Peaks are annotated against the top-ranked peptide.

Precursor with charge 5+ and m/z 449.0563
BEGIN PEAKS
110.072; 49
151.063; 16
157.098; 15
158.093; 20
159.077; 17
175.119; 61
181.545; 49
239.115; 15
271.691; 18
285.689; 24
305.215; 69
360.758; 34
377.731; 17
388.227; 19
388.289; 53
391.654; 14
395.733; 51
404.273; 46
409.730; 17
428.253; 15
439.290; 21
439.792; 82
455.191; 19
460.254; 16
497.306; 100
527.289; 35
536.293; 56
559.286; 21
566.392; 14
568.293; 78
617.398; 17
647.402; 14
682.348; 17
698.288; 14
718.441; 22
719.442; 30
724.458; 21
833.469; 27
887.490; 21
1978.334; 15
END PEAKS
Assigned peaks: y1 = 175.119; y3^2 = 360.758; y4^2 = 404.273; y5^2 = 439.792; y6^2 = 497.306; b4^2 = 409.730; b5^2 = 460.254; b7^2 = 568.293; b9^2 = 682.348; y1-NH3 = 158.093; b3-CH4SO = 617.398; b7-H2O^2 = 559.286; int AS = 159.077; int HT = 239.115; int HTTD = 455.191; imm. H = 110.072; intact tag = 305.215
Likeliest peptide: TM[Oxidation]K[TMTpro]HTTDLDASK[TMTpro]IR (confident, 99%)
PTMs: oxidation on M2, a TMTpro tag on K3 and a TMTpro tag on K12 | Calculated monoisotopic mass: 2240.2444 Da | Precursor mass error: +0.3 ppm | Source protein: Creatine kinase U-type, mitochondrial (Ckmt1, P30275) | Protein's organism: Mus musculus | Measured neutral mass: 2240.245 Da | Order not shown by the fragments: T1-H4, T6-D7, K12-I13

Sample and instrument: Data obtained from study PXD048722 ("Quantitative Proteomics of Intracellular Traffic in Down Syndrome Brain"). Sample origin: Mus musculus. The sample: strain: Ts65Dn x B6C3F1 offspring; material: cerebral cortex synaptic fraction; extract: Triton-insoluble synaptic fraction. The peptides result from digestion with trypsin. The experiment used Orbitrap Fusion as its mass spectrometer.